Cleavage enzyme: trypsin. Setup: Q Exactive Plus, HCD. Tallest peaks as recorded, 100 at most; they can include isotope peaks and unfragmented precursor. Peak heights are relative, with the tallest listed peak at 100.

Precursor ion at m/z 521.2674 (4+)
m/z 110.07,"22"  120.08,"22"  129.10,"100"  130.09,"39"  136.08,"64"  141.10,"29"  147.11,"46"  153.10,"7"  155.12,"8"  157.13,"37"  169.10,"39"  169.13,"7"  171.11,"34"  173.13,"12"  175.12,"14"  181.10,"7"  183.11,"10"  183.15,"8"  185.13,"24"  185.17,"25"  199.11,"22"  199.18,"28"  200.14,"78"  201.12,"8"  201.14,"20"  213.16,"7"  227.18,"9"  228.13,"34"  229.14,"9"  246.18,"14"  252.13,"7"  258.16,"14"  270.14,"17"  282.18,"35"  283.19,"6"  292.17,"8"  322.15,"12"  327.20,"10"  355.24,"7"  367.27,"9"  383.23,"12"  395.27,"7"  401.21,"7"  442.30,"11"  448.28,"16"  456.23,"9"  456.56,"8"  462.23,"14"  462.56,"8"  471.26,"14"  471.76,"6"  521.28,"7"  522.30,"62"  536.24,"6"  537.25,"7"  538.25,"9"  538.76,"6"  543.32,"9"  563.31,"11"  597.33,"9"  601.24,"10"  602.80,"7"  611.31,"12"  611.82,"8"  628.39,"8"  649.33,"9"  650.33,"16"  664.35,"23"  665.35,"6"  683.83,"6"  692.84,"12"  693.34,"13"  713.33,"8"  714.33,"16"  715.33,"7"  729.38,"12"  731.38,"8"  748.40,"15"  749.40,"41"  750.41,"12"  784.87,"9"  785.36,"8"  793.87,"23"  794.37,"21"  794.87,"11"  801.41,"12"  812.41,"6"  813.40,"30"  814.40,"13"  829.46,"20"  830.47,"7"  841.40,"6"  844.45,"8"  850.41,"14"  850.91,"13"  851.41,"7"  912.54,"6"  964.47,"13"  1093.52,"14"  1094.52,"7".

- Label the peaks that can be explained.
  147.11: y(1)
246.18: y(2)
448.28: y(4)
563.31: y(5)
664.35: y(6)
801.41: y(7)
401.21: y(7) 2+
964.47: y(8)
1093.52: y(9)
611.31: y(10) 2+
692.84: y(11) 2+
462.23: y(11) 3+
793.87: y(13) 2+
850.41: y(14) 2+
199.11: b(2)
270.14: b(3)
383.23: b(4)
129.10: y(1)-H2O
130.09: y(1)-NH3
683.83: y(11)-H2O 2+
784.87: y(13)-H2O 2+
841.40: y(14)-H2O 2+
181.10: b(2)-H2O
252.13: b(3)-H2O
171.11: a(2)
355.24: a(4)
282.18: PAL internal
395.27: PALI internal
597.33: PALISD internal
110.07: immonium H
136.08: immonium Y
283.19: PAL internal M+1
462.56: y(11) 3+ M+1
665.35: y(6) M+1
693.34: y(11) 2+ M+1
785.36: y(13)-H2O 2+ M+1
794.37: y(13) 2+ M+1
794.87: y(13) 2+ M+2
850.91: y(14) 2+ M+1
851.41: y(14) 2+ M+2
1094.52: y(9) M+1

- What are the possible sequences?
  1. TPALISDYKEYHTDTTVK [0.99]

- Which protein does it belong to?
  DNA topoisomerase 2-beta (TOP2B, Q02880), residues 971 to 988.

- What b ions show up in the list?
  b2, b3 and b4.